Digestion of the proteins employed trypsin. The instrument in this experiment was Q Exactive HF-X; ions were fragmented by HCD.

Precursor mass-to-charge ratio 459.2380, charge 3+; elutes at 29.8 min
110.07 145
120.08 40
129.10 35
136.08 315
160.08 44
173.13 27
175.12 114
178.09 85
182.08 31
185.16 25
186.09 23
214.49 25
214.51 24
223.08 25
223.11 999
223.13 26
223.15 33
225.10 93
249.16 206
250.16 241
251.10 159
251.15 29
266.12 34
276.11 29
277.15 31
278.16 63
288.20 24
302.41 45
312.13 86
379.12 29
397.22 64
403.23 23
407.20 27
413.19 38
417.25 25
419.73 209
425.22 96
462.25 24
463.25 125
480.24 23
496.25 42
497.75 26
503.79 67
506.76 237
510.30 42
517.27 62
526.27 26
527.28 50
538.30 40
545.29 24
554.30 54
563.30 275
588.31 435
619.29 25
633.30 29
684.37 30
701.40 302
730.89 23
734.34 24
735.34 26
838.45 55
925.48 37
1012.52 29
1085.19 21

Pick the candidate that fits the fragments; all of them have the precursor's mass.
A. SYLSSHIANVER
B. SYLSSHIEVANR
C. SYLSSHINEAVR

Candidate A. Tally of matched b and y ions: 13 for A, 11 for B and 11 for C.

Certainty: confident
Marked peaks:
110.07 imm. H
136.08 imm. Y
175.12 y1
186.09 internal AN
223.11 a2
223.15 internal HI-CO
225.10 internal SH
249.16 internal YL-CO
251.10 b2
251.15 internal HI
277.15 internal YL
312.13 internal SSH
403.23 y3
419.73 y7²⁺
425.22 internal LSSH
463.25 y8²⁺
497.75 y9-H2O²⁺
506.76 y9²⁺
517.27 y4
554.30 y10-H2O²⁺
563.30 y10²⁺
588.31 y5
684.37 y6-NH3
701.40 y6
838.45 y7
925.48 y8
1012.52 y9